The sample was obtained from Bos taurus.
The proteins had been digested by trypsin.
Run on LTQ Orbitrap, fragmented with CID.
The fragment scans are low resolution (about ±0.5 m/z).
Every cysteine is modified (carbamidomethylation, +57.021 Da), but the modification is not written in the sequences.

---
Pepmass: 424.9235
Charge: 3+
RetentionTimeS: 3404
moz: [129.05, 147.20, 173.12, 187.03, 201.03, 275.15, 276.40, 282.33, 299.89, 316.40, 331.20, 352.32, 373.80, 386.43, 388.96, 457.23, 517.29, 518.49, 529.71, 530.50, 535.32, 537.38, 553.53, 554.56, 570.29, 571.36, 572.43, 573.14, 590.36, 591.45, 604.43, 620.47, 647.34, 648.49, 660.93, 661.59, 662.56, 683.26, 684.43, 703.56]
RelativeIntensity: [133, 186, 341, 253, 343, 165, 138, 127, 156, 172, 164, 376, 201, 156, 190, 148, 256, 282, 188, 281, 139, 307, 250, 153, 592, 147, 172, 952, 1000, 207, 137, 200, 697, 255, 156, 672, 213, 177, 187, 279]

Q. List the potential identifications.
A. {"KAAVSLLGEEKK": "99%"}

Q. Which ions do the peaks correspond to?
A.
- 147.20: y1
- 275.15: y2
- 352.32: y6++
- 457.23: b5
- 537.38: y10++
- 570.29: b6
- 571.36: b6 13C
- 573.14: y11++
- 590.36: y5
- 591.45: y5 13C
- 703.56: y6

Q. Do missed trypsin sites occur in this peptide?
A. No cut occurred after K1 and K11, so the count is 2.